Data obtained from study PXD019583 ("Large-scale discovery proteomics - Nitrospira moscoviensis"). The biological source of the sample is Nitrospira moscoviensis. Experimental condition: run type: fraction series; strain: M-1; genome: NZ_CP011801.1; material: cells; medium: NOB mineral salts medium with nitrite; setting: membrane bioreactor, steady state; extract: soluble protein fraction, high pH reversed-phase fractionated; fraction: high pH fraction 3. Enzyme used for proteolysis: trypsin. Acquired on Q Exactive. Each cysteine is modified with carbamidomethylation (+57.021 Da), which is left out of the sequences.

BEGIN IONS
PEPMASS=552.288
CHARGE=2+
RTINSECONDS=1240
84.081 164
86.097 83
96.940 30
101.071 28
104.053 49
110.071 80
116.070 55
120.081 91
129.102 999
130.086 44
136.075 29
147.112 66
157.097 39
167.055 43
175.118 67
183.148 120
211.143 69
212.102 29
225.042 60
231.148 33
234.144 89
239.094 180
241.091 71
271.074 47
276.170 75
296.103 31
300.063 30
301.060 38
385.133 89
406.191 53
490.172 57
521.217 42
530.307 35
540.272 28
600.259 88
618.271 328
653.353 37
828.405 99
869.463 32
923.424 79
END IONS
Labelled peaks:
imm K-NH3 84.081
imm L/I 86.097
imm F 120.081
y1-H2O 129.102
y1-NH3 130.086
y1 147.112
y2 234.144
b2 276.170
internal-PN[Deamidated]GD 385.133
y4 406.191
y5 521.217
y6-H2O 600.259
y6 618.271
y8 828.405
Top candidate: FKPLPN[Deamidated]GDSK
Reliability: very high
Lower-ranked matches: n/a
Share of listed intensity explained: 62%
Backbone bonds with an ion: 6 of 9
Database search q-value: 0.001
Taxon: Nitrospira moscoviensis
Precursor neutral mass: 1102.561 Da
Order taken from the database: F1-K2, P3-L4, G7-D8